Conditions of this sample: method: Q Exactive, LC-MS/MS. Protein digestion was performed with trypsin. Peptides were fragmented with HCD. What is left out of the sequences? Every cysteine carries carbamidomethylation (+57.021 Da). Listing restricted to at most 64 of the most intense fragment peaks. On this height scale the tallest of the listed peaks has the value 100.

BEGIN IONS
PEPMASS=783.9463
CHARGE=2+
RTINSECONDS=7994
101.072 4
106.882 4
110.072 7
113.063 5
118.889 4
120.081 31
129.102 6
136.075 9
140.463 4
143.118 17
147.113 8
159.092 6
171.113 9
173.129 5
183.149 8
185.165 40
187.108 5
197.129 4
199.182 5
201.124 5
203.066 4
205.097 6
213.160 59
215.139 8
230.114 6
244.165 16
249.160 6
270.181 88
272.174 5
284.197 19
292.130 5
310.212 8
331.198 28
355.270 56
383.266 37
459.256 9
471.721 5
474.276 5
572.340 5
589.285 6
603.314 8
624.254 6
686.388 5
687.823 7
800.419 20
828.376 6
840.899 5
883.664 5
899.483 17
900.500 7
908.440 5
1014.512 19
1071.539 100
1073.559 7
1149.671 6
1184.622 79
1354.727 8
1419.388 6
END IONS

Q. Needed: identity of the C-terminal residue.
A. Lysine, written K.

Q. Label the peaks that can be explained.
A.
y1 +K 147.113
y2 +P 244.165
y3 +S 331.198
y4 +Q 459.256
y5 +I 572.340
y6 +N 686.388
y7 +N 800.419
y8 +V 899.483
y9 +D 1014.512
y10 +G 1071.539
y11 +L 1184.622
y13 +GI 1354.727
b2 +VL 213.160
b3 +G 270.181
b4 +I 383.266
y1-H2O 129.102
a2 185.165
a4 355.270
int(LG-CO) 143.118
int(LG) 171.113
int(LGI) 284.197
imm(Q) 101.072

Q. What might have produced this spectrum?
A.
1) VLGILGDVNNIQSPK: 99%

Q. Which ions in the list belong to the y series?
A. y1, y2, y3, y4, y5, y6, y7, y8, y9, y10, y11 and y13.

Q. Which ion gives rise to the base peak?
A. At m/z 1071.539: y10, corresponding to the last 10 residues (GDVNNIQSPK), charge 1+.

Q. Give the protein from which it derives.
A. Ral GTPase-activating protein subunit alpha-2 (RALGAPA2, Q2PPJ7), residues 935 to 949.

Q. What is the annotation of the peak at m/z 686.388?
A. The signal at m/z 686.388 is annotated y6: the last 6 residues (NIQSPK), charge 1+.